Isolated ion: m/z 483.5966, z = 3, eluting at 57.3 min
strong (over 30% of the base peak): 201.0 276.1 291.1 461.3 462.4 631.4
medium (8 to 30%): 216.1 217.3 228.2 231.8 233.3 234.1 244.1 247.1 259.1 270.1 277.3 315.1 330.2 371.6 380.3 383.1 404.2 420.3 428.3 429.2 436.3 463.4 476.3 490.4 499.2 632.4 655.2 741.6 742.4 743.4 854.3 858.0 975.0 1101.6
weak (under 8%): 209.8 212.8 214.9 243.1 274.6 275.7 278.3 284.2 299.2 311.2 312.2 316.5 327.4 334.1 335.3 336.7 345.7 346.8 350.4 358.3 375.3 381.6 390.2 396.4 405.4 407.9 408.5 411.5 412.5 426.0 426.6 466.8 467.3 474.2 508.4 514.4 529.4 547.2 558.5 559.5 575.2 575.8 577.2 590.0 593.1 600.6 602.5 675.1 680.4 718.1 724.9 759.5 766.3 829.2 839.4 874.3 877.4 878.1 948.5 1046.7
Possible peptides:
* TVFQVDQGLGIGSK (0.99)
Mods: none; Theoretical neutral mass: 1447.7671 Da; Backbone bonds with an ion: 10 of 13; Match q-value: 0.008; Precursor neutral mass: 1447.768 Da; Stretches of unproven order: T1-V2, G8-L9, S13-K14
Identified fragments:
* 234.1 = y2
* 291.1 = y3
* 404.2 = y4
* 461.3 = y5
* 631.4 = y7
* 759.5 = y8
* 380.3 = y8++
* 874.3 = y9
* 1101.6 = y11
* 201.0 = b2
* 476.3 = b4
* 575.2 = b5
* 216.1 = y2-H2O
* 742.4 = y8-NH3
* 330.2 = b3-H2O
* 462.4 = y5 iso1
* 632.4 = y7 iso1
* 743.4 = y8-NH3 iso1

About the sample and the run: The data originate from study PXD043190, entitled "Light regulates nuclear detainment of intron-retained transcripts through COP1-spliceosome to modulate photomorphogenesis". Organism of origin: Arabidopsis thaliana. Sample conditions: genotype: DCS6 overexpression (YFP tag); treatment: immunoprecipitation bait DCS6 (YFP tag). Proteins were subjected to digestion with trypsin. Spectra from Orbitrap Fusion, fragmentation method HCD. Fragment masses are of low resolution, good to about 0.5 m/z.